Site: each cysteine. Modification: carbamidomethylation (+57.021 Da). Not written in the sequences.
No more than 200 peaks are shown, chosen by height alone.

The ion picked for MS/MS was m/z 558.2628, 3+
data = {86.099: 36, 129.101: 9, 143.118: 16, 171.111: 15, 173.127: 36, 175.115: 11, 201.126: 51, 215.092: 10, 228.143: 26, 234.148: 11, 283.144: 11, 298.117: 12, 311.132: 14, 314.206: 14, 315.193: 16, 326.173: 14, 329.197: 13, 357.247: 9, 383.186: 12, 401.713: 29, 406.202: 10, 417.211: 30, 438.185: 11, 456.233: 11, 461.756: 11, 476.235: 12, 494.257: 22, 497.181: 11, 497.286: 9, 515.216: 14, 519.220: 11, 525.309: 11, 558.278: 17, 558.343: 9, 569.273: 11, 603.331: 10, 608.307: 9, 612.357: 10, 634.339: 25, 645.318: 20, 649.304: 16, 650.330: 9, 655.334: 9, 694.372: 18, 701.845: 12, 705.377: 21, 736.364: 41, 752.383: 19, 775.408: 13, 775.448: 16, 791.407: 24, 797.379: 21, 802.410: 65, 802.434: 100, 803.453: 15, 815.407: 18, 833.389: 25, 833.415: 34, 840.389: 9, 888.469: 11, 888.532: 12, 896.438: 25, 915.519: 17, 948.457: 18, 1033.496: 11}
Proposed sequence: EGAAEGPLDPSGYNPAK
ID confidence: 0.90
Next best: n/a
Calculated mass: 1671.7740 Da; Error: -4.5 ppm; Share of listed intensity explained: 26%; Bond coverage: 5 of 16; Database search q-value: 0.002; Protein: DNA ligase 1 (LIG1, P18858); Protein positions: 254-270; Taxon: Homo sapiens; Measured neutral mass: 1671.767 Da; Residues the ladder does not order: E1-E5, P7-L8, S11-K17
Fragment annotation: 736.36 = y7, 833.42 = y8, 417.21 = y8^2, 948.46 = y9, 608.31 = y12^2, 515.22 = b6, 840.39 = b9, 129.10 = y1-18, 201.13 = y2-17, 815.41 = y8-18, 311.13 = b4-18, 283.14 = internal-NPA, 326.17 = internal-PLD, 519.22 = internal-PSGYN, 86.10 = imm. L/I

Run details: Species sampled: Homo sapiens. The sample: material: induced pluripotent stem cells; strain: 32R1-P32. The digest was prepared with trypsin. Data acquired on TripleTOF 5600.